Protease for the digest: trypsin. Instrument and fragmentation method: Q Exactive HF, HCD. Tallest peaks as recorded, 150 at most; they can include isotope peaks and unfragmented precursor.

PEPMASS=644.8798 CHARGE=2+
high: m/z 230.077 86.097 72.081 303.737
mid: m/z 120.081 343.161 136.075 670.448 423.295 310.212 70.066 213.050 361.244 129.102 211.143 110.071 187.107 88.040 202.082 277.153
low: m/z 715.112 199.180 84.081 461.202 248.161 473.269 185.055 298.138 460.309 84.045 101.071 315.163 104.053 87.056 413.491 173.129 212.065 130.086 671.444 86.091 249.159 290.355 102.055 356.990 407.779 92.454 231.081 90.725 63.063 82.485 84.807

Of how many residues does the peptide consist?
Its length is 11 residues.

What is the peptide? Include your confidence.
DNIYLPLVLTK - 99%

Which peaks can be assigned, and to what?
imm P	70.07
imm V	72.08
imm K-NH3	84.08
imm L/I	86.10
imm N	87.06
a1	88.04
y1-H2O	129.10
y1-NH3	130.09
imm Y	136.08
a2	202.08
internal-LP	211.14
b2-H2O	212.07
b2-NH3	213.05
b2	230.08
b2 M+1	231.08
y2	248.16
internal-IY-CO	249.16
internal-IY	277.15
internal-PLV	310.21
a3	315.16
b3	343.16
y3	361.24
internal-LPLV	423.30
y4	460.31
y6	670.45

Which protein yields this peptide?
ABC transporter ATP-binding protein (ysaC, A0A3F3H1W2), residues 103 to 113; it is shared, with other genes numbering 1.

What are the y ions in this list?
y2, y3, y4 and y6.

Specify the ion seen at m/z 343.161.
The peak at m/z 343.161 belongs to b3, i.e. the first 3 residues (DNI), charge 1+.

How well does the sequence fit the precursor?
The calculated value is m/z 644.8792, and the resulting error is +0.9 ppm.